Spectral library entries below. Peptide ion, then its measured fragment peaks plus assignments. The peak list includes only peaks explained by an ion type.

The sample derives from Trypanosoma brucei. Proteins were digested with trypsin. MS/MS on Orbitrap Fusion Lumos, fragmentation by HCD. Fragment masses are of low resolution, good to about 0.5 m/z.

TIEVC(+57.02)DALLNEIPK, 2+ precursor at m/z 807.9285
{147.1, 9} "y(1)"
{187.1, 100} "a(2)"
{215.1, 41} "b(2)"
{226.2, 9} "y(2)-H2O"
{244.2, 47} "y(2)"
{326.2, 4} "b(3)-H2O"
{344.2, 32} "b(3)"
{357.2, 17} "y(3)"
{443.3, 5} "b(4)"
{486.3, 10} "y(4)"
{575.2, 5} "a(5)"
{583.3, 6} "y(5)-NH3"
{600.4, 12} "y(5)"
{601.4, 5} "y(5) 13C"
{713.5, 10} "y(6)"
{714.5, 5} "y(6) 13C"
{771.3, 5} "b(7)-H2O"
{789.4, 5} "b(7)"
{826.6, 7} "y(7)"
{897.6, 9} "y(8)"
{1012.6, 8} "y(9)"
{1172.7, 16} "y(10)"
{1173.7, 8} "y(10) 13C"
{1271.7, 6} "y(11)"
{1400.8, 8} "y(12)"
{1401.9, 7} "y(12) 13C"
Conf.: 99%

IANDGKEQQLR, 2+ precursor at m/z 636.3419
{157.2, 36} "a(2) or y(1)-H2O"
{175.1, 26} "y(1)"
{185.1, 37} "b(2)"
{288.3, 12} "y(2)"
{299.2, 7} "b(3)"
{401.3, 7} "y(6)++"
{414.2, 7} "b(4)"
{416.3, 13} "y(3)"
{429.9, 38} "y(7)++"
{487.5, 27} "y(8)++"
{526.5, 8} "y(4)-H2O"
{527.4, 12} "y(4)-NH3"
{544.5, 99} "y(4) or y(9)++"
{580.0, 100} "y(10)++"
{627.7, 23} "parent-H2O++"
{655.5, 6} "y(5)-H2O"
{673.4, 69} "y(5)"
{674.4, 19} "y(5) 13C"
{801.5, 14} "y(6)"
{802.6, 7} "y(6) 13C"
{858.6, 55} "y(7)"
{859.5, 24} "y(7) 13C"
{973.6, 37} "y(8)"
{974.6, 18} "y(8) 13C"
{1070.7, 14} "y(9)-NH3"
{1071.6, 8} "y(9)-NH3 13C"
{1087.7, 43} "y(9)"
{1088.7, 24} "y(9) 13C"
{1141.7, 11} "y(10)-NH3"
{1158.7, 17} "y(10)"
{1159.7, 9} "y(10) 13C"
Conf.: 99%